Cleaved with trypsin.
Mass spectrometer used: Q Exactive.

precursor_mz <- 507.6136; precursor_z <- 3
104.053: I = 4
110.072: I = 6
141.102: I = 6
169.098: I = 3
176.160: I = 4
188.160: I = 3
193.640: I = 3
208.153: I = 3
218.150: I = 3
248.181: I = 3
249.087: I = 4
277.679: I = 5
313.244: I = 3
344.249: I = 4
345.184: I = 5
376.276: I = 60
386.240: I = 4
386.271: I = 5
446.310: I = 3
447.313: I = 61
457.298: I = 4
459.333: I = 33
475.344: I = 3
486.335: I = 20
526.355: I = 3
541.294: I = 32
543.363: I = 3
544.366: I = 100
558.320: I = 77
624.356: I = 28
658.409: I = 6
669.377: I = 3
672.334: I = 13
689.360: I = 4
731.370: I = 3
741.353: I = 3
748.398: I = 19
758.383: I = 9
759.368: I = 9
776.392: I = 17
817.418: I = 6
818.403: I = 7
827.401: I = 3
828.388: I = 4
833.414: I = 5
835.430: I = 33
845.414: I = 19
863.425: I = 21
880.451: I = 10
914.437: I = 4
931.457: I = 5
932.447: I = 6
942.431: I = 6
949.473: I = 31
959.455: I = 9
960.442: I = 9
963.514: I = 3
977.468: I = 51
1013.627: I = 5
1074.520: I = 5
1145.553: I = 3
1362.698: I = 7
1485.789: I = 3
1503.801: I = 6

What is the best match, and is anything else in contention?
[+229.1629]-RGDMSSNPAK[+229.1629] (0.99)

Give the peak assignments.
544.366 (y3); 558.320 (b3); 447.313 (y2); 376.276 (y1); 977.468 (b7); 835.430 (a6); 541.294 (b3-17); 949.473 (a7); 863.425 (b6); 845.414 (b6-18); 748.398 (a5); 776.392 (b5); 672.334 (b4-17); 960.442 (b7-17); 758.383 (b5-18); 959.455 (b7-18); 759.368 (b5-17); 658.409 (y4); 141.102 (int. PA-28); 345.184 (b4(2+)); 1074.520 (b8); 386.271 (b1); 689.360 (b4); 104.053 (immonium M); 193.640 (b1(2+)); 526.355 (y3-18); 1145.553 (b9); 963.514 (y7); 169.098 (int. PA)

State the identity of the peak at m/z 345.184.
The identity of the m/z 345.184 peak is b4(2+): the first 4 residues (RGDM), charge 2+.

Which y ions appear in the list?
y1, y2, y3, y4 and y7.

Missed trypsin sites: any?
The missed-cleavage count is 1, with no cut after R1.